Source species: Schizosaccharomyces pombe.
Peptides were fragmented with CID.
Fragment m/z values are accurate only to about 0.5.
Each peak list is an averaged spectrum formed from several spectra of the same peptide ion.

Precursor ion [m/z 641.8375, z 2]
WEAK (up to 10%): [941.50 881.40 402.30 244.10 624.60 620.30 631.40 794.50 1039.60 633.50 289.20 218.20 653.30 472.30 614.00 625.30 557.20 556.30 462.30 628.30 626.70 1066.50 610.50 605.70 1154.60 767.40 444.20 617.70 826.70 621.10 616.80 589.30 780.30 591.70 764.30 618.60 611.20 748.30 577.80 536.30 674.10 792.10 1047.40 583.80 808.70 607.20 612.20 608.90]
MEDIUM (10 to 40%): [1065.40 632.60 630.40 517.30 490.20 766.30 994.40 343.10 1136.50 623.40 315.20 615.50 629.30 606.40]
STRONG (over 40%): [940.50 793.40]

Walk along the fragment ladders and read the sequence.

The 2+ precursor ion, m/z 641.8375, has neutral mass 1281.660 Da.

y ions read from the C-terminal end; the starting point is water plus a proton (19.018):
y2 218.20: +199.18 = maybe A + K/Q; order not shown
y3 289.20: +71.00 = A
y4 402.30: +113.10 = L/I
y5 517.30: +115.00 = D
y6 630.40: +113.10 = L/I
y7 793.40: +163.00 = Y
y8 940.50: +147.10 = F
y9 1039.60: +99.10 = V
y10 1154.60: +115.00 = D
Gap from the last y ion to MH+: 128.07 = maybe K/Q, or A + G; order not shown

b series read N-terminus first; origin at a proton (1.007):
b 244.10: +243.09 = maybe D + K/Q, or E + N, or G + W, or R + S; order not shown
b 343.10: +99.00 = V
b 490.20: +147.10 = F
b 653.30: +163.10 = Y
b 766.30: +113.00 = L/I
b 881.40: +115.10 = D
b 994.40: +113.00 = L/I
b 1065.40: +71.00 = A
b 1136.50: +71.10 = A
Mass difference, last b ion to MH+ minus H2O: 128.16 = K/Q

Reading, N- to C-terminus: <gap 128.07>DVFYLDLAA(K/Q) (unresolved stretches are given as masses). Mass does not tell L from I, so L stands for either.

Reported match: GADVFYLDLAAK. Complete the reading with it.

Gap 128.07 -> GA (128.059)
Calculated mass 1281.661 Da; observed 1281.660 Da.

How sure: firm
Ions assigned: 218.20 y2 | 289.20 y3 | 402.30 y4 | 517.30 y5 | 630.40 y6 | 793.40 y7 | 940.50 y8 | 1039.60 y9 | 1154.60 y10 | 577.80 y10^2+ | 244.10 b3 | 343.10 b4 | 490.20 b5 | 653.30 b6 | 766.30 b7 | 881.40 b8 | 994.40 b9 | 1065.40 b10 | 1136.50 b11 | 472.30 b5-H2O | 748.30 b7-H2O | 1047.40 b10-H2O | 315.20 a4 | 625.30 a6 | 632.60 p-H2O^2+ | 631.40 y6 13C | 767.40 b7 13C | 794.50 y7 13C | 941.50 y8 13C | 1066.50 b10 13C